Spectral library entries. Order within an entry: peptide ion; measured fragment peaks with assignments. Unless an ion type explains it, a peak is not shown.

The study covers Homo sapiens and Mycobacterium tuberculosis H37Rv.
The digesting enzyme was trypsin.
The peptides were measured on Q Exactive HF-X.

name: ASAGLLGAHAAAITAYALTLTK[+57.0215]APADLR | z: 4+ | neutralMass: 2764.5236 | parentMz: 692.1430
Peak m/z | Intensity | Ion
:-: | :-: | :-:
110.072 | 288 | imm H
131.081 | 272 | a2
136.076 | 1000 | imm Y
141.066 | 91 | b2-H2O
141.102 | 71 | internal AP-CO
143.118 | 91 | internal GL-CO
155.081 | 61 | internal TA-H2O
157.133 | 127 | internal AI-CO
159.076 | 231 | b2
169.097 | 96 | internal AP
171.112 | 69 | internal GL
173.092 | 77 | internal TA
175.119 | 239 | y1
185.128 | 142 | internal AI
187.144 | 91 | internal IT-CO
197.128 | 96 | internal IT-H2O
207.113 | 74 | internal AY-CO
212.103 | 163 | b3-H2O
215.139 | 132 | internal IT
216.097 | 64 | internal SAG
235.107 | 110 | internal AY
242.150 | 83 | internal AGL
266.124 | 128 | internal GAH
268.165 | 83 | internal AIT-H2O
286.176 | 63 | internal AIT
288.203 | 877 | y2
310.175 | 57 | y8^3
348.190 | 61 | internal YAL
403.232 | 62 | y3
464.764 | 102 | y8^2
571.320 | 305 | y5
628.370 | 77 | y11^2
641.352 | 57 | b8
642.356 | 355 | y6
663.889 | 70 | y12^2
664.390 | 103 | y12^2 iso1
809.448 | 97 | y7-H2O
827.470 | 215 | y7
831.458 | 77 | y15^2
920.492 | 63 | b11
928.520 | 421 | y8
991.527 | 159 | b12
1041.606 | 243 | y9
1118.621 | 73 | y22-NH3^2
1142.656 | 298 | y10
1255.734 | 99 | y11
1326.767 | 76 | y12
//
Estimated confidence: 0.90

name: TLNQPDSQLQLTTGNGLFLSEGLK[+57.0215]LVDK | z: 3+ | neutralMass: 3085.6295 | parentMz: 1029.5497
Peak m/z | Intensity | Ion
:-: | :-: | :-:
102.055 | 105 | imm E
120.081 | 783 | imm F
130.085 | 233 | y1-NH3
147.110 | 339 | y1
215.137 | 901 | b2
242.149 | 198 | internal QL
243.108 | 1000 | internal NQ
262.139 | 271 | y2
329.180 | 492 | b3
330.163 | 126 | internal LSE
361.207 | 182 | y3
428.177 | 330 | internal QPDS
440.216 | 128 | b4-NH3
457.239 | 489 | b4
474.291 | 289 | y4
541.260 | 229 | internal PDSQL
579.839 | 81 | y10^2
652.294 | 130 | b6-NH3
659.408 | 285 | y5
669.319 | 333 | b6
829.513 | 445 | y7
874.485 | 78 | y16^2
925.004 | 107 | y17^2
958.556 | 231 | y8
997.497 | 82 | b9
1037.065 | 88 | y19-NH3^2
1045.587 | 937 | y9
1125.553 | 97 | b10
1158.672 | 438 | y10
1305.741 | 513 | y11
1315.705 | 387 | y24^2
1475.844 | 183 | y13
1646.910 | 197 | y15
1747.960 | 156 | y16
1849.006 | 162 | y17
1962.083 | 87 | y18
//
Estimated confidence: 0.90

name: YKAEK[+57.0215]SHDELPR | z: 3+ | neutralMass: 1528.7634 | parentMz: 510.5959
Peak m/z | Intensity | Ion
:-: | :-: | :-:
110.072 | 161 | imm H
136.076 | 437 | imm Y
175.119 | 119 | y1
255.146 | 74 | y2-NH3
272.171 | 129 | y2
292.165 | 130 | b2
383.698 | 55 | y6^2
385.255 | 90 | y3
451.233 | 56 | b7^2
456.240 | 253 | y11^3
514.298 | 164 | y4
519.769 | 216 | y8^2
575.288 | 84 | y9-H2O^2
575.787 | 88 | y9-H2O^2 iso1
584.292 | 147 | y9^2
610.803 | 91 | y10-H2O^2
619.810 | 1000 | y10^2
629.326 | 226 | y5
683.858 | 216 | y11^2
766.384 | 122 | y6
853.417 | 188 | y7
//
Estimated confidence: 0.90

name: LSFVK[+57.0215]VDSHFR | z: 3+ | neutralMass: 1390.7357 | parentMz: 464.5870
Peak m/z | Intensity | Ion
:-: | :-: | :-:
110.072 | 239 | imm H
112.087 | 37 | imm R-NH3
120.081 | 839 | imm F
173.129 | 465 | a2
175.119 | 264 | y1
183.113 | 41 | b2-H2O
201.124 | 215 | b2
207.113 | 446 | internal SF-CO
219.149 | 284 | internal FV-CO
225.098 | 35 | internal SH
230.127 | 76 | y3^2
235.108 | 385 | internal SF
247.144 | 51 | internal FV
257.198 | 27 | internal VK[+57.0215]-CO
273.643 | 178 | y4^2
285.193 | 66 | internal VK[+57.0215]
322.188 | 190 | y2
330.181 | 58 | b3-H2O
334.176 | 34 | internal SFV
380.691 | 40 | y6^2
397.881 | 80 | y9^3
400.219 | 38 | internal K[+57.0215]VD
442.224 | 95 | y3-NH3
459.247 | 104 | y3
473.249 | 671 | y7^2
499.289 | 42 | internal VK[+57.0215]VD
519.293 | 26 | internal SFVK[+57.0215]
522.784 | 417 | y8^2
528.270 | 26 | y4-H2O
529.253 | 36 | y4-NH3
546.279 | 581 | y4
596.317 | 298 | y9^2
630.827 | 33 | y10-H2O^2
639.834 | 444 | y10^2
644.280 | 48 | y5-NH3
661.306 | 651 | y5
760.375 | 1000 | y6
928.466 | 42 | y7-NH3
945.490 | 668 | y7
1044.558 | 169 | y8
//
Estimated confidence: 0.90